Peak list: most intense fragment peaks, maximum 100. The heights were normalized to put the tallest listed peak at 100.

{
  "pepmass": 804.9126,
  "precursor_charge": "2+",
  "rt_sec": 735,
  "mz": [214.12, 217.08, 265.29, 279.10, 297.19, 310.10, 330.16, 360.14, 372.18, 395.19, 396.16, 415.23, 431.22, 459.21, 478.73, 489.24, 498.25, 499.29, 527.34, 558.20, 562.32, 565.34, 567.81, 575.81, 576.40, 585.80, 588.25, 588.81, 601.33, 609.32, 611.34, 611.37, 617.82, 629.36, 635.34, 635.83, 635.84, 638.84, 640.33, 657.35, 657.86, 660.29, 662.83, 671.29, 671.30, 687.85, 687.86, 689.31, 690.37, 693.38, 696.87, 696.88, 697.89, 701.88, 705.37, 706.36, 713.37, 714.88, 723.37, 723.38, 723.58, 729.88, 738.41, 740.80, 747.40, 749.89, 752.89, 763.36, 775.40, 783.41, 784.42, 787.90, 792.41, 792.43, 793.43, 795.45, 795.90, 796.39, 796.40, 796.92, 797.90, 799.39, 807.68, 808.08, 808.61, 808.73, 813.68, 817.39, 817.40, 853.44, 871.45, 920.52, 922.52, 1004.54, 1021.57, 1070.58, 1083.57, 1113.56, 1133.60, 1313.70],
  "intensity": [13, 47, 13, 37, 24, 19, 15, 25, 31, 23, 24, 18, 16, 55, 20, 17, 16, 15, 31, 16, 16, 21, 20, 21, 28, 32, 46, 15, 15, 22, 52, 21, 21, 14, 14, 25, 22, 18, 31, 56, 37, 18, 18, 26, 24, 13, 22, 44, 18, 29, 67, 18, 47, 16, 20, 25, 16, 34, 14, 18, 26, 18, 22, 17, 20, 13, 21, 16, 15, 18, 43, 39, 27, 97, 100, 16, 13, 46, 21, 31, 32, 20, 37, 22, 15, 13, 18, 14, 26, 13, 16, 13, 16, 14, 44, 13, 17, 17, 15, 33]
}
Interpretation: SEIEETKPAKTVNY (confidence 99%)
Modifications: none
Molecular formula: C70H113N17O26
Mass error: +4.0 ppm
Explained intensity: 35%
Bonds covered: 9 of 13
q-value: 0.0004
Source protein: NADH dehydrogenase [ubiquinone] 1 alpha subcomplex subunit 9, mitochondrial (Ndufa9, Q9DC69)
Protein's organism: Mus musculus
Precursor neutral mass: 1607.811 Da
Identified fragments:
395.19: y3
792.43: y7
920.52: y8
1021.57: y9
575.81: y10^2
640.33: y11^2
696.87: y12^2
217.08: b2
330.16: b3
459.21: b4
588.25: b5
689.31: b6
817.39: b7
1113.56: b10
1313.70: b12
657.35: b12^2
279.10: y2-17
775.40: y7-17
1004.54: y9-17
1133.60: y10-17
687.86: y12-18^2
752.89: y13-17^2
671.29: b6-18
799.39: b7-18
705.37: b13-18^2
795.90: p-18^2
796.40: p-17^2
297.19: internal KPA
360.14: internal EET

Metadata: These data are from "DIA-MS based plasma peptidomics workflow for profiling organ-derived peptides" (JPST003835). Taxonomy: Mus musculus. Recorded for this sample: material: liver; extract: endogenous peptide extract. Keep in mind that nobody digested this sample with a protease before measuring it. Data acquired on timsTOF HT.